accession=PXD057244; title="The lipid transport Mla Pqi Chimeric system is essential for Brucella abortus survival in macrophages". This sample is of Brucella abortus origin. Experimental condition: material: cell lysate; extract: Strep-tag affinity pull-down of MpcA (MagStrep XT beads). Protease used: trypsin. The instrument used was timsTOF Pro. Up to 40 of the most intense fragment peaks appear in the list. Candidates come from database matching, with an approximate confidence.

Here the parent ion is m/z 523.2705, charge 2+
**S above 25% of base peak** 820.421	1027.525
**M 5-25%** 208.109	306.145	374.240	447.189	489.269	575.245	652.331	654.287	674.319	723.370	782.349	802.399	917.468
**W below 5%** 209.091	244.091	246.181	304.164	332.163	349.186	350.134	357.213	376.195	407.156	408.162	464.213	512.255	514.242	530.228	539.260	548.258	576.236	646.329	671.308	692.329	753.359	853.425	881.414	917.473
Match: QPPAYDQVK, 99%
Mods: none
Molecular formula: C47H72N12O15
Share of listed intensity explained: 70%
Cleavages seen: 7 of 8
Protein: Parvulin-like PPIase (BruAb1_1919, Q57AV6)
Observed mass: 1044.526 Da
Residues whose order the peaks leave open: V8-K9
Peak assignments:
mz,ion
246.181,y2
374.240,y3
489.269,y4
652.331,y5
723.370,y6
820.421,y7
917.473,y8
357.213,y3-NH3
208.109,b2-H2O
209.091,b2-NH3
306.145,b3-NH3
376.195,b4-H2O
539.260,b5-H2O
654.287,b6-H2O
782.349,b7-H2O
881.414,b8-H2O
244.091,internal-DQ
332.163,internal-PAY
350.134,internal-AYD
407.156,internal-YDQ
447.189,internal-PAYD
575.245,internal-PAYDQ
674.319,internal-PAYDQV